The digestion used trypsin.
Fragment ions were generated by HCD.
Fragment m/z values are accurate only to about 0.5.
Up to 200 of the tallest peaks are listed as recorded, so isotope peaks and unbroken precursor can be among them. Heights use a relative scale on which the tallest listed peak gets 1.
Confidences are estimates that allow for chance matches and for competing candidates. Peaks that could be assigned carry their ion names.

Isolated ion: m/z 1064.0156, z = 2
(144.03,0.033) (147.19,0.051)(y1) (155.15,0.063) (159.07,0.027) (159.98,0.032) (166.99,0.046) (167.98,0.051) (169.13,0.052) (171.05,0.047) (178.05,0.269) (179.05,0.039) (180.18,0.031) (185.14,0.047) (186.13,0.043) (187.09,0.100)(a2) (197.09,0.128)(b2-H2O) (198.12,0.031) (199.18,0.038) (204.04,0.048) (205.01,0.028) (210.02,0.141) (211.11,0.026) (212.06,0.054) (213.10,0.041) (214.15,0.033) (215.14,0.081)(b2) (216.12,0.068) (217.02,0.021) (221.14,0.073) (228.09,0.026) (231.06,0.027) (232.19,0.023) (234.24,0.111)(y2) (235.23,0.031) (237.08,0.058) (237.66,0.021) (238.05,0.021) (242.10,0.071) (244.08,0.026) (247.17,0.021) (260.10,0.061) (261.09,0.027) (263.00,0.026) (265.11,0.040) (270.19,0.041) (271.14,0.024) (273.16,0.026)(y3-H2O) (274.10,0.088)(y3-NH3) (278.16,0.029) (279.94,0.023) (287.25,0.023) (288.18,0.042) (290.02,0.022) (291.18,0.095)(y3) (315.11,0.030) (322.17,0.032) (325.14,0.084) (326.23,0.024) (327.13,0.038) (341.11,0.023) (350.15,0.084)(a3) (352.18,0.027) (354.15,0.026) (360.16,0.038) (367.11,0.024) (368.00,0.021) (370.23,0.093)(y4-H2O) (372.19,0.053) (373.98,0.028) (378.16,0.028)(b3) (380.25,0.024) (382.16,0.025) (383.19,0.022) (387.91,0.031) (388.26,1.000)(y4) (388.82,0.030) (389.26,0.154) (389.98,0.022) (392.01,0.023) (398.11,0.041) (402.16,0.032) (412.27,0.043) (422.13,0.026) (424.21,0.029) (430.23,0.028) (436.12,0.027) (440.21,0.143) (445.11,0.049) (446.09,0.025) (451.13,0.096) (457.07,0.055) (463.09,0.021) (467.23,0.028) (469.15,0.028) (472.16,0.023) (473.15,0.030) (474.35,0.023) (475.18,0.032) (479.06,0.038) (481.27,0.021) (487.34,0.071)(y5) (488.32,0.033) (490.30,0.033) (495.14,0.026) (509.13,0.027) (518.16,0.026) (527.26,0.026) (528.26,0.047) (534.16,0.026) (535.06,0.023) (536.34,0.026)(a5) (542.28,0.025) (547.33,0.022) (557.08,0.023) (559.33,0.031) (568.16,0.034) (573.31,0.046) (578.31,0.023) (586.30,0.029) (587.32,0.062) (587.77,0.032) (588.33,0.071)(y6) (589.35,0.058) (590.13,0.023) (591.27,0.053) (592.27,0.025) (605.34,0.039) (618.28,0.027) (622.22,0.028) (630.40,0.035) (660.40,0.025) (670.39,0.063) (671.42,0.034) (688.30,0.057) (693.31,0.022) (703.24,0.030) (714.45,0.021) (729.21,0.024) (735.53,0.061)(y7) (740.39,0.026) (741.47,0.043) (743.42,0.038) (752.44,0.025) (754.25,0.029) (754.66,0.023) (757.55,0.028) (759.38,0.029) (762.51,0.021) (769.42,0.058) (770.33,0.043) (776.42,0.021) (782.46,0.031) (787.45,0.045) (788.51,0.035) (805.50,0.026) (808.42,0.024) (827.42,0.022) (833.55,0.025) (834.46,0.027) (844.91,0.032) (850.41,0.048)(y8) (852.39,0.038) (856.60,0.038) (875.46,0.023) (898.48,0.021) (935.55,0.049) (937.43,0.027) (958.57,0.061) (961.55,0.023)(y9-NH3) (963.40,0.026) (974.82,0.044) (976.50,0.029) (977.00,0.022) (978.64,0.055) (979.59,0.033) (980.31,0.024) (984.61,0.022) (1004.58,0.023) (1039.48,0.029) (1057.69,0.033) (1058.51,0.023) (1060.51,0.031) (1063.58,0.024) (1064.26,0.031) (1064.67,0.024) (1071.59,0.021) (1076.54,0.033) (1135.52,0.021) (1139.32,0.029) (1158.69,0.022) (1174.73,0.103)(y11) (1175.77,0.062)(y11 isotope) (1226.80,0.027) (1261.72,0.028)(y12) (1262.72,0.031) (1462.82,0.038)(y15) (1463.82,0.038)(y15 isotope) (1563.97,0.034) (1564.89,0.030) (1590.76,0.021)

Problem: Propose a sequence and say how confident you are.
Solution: ITYGETGGSSPVQDFTVPGSK, 99%

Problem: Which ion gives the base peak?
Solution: The ion at m/z 388.26 is y4, corresponding to the last 4 residues (PGSK), charge 1+.

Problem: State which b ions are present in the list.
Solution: b2 and b3.

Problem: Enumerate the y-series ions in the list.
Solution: y1, y2, y3, y4, y5, y6, y7, y8, y11, y12 and y15.

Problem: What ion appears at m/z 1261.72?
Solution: m/z 1261.72 is identified as y12, representing the last 12 residues (SPVQDFTVPGSK), charge 1+.